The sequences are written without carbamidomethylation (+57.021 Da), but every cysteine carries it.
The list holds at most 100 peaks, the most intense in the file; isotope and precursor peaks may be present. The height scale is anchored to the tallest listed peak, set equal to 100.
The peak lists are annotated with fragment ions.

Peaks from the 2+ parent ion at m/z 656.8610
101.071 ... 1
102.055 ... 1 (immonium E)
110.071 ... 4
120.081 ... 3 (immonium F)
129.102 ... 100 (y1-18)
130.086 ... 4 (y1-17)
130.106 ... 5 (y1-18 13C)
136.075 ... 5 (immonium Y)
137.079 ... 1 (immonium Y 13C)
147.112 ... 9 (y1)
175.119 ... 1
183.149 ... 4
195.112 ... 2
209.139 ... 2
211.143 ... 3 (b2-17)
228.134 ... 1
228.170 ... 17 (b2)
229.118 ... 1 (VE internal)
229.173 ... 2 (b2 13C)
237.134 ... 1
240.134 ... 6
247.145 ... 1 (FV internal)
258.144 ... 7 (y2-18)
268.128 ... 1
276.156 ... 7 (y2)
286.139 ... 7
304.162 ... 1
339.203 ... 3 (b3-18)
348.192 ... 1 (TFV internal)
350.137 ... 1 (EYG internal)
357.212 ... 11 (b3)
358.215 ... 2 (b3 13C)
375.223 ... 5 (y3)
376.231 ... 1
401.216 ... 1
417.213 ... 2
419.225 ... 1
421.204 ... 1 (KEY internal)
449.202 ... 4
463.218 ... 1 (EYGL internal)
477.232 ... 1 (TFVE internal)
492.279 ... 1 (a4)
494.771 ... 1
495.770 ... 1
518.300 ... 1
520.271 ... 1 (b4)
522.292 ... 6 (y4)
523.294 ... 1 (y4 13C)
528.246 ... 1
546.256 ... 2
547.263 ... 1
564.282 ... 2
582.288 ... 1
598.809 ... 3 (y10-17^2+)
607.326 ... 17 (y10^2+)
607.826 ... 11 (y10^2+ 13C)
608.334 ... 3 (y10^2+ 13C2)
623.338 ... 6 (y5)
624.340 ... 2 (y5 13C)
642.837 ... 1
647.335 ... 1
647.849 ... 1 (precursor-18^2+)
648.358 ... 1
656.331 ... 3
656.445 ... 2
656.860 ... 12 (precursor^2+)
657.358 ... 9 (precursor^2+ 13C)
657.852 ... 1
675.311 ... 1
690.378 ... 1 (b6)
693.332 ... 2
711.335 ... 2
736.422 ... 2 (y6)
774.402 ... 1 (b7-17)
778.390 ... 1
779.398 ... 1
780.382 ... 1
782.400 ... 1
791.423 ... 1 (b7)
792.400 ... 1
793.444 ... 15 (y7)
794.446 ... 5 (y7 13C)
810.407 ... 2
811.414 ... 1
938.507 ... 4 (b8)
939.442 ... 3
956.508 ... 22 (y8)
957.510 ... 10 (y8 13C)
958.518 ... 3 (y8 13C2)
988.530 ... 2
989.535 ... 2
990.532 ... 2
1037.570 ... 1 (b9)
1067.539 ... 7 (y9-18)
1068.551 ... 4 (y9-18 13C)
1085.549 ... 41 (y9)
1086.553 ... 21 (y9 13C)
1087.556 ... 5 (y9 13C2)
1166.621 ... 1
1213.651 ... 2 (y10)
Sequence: VKEYGLTFVEK
Estimated probability: 0.99
PTMs: none
Molecular formula: C62H97N13O18
Calculated monoisotopic mass: 1311.7075 Da
Precursor error: -0.0 ppm
Matched intensity: 84%
Cleavages seen: 10 of 10
Protein: Voltage-dependent anion-selective channel protein 3 (100120516, A0A7M7GKF6)

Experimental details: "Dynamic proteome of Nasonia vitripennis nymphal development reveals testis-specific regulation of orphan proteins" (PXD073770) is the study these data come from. Taxon: Nasonia vitripennis. Digestion of the proteins employed trypsin. Note that the instrument was Q Exactive HF.